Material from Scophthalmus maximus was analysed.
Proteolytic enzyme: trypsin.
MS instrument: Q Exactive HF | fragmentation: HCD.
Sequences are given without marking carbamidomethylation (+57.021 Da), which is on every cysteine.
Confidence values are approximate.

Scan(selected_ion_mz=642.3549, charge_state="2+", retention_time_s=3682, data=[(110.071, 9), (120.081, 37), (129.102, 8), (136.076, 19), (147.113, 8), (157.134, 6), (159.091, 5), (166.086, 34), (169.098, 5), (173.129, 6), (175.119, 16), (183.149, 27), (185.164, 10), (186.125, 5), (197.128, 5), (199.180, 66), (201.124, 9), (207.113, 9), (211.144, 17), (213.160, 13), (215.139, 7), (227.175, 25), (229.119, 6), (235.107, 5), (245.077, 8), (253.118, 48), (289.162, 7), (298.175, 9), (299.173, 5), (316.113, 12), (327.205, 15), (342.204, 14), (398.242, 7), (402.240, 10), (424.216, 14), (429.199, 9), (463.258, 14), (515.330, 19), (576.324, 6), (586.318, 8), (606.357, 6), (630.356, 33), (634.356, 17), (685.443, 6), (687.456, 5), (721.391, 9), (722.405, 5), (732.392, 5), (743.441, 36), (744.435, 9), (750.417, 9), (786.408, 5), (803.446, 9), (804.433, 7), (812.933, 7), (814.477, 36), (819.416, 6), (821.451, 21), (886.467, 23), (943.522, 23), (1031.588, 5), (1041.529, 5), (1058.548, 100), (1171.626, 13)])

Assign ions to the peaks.
166.086 -> y1+ +F; 253.118 -> y2+ +S; 463.258 -> y4+ +PI; 886.467 -> y9+; 213.160 -> b2+ +VL; 327.205 -> b3+ +N; 398.242 -> b4+ +A; 750.417 -> b8+; 821.451 -> b9+ +A; 1031.588 -> b11+ +PI; 235.107 -> y2-H2O+; 803.446 -> b9-H2O+; 804.433 -> b9-NH3+; 185.164 -> a2+; 298.175 -> internal-PIS; 299.173 -> internal-LNA; 424.216 -> internal-PPGTA; 120.081 -> imm. F

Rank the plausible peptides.
VLNAPPGTAPISF, probability 99%

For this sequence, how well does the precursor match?
The theoretical m/z is 642.3533, which gives an error of +2.4 ppm.

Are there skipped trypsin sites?
There are none.

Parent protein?
Alanine--glyoxylate aminotransferase (agxta, A0A8D3C945), residues 244 to 256; number of other genes with the same peptide: 2.

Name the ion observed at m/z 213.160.
mz=213.160; ion=b2+; description=the first 2 residues (VL), charge 1+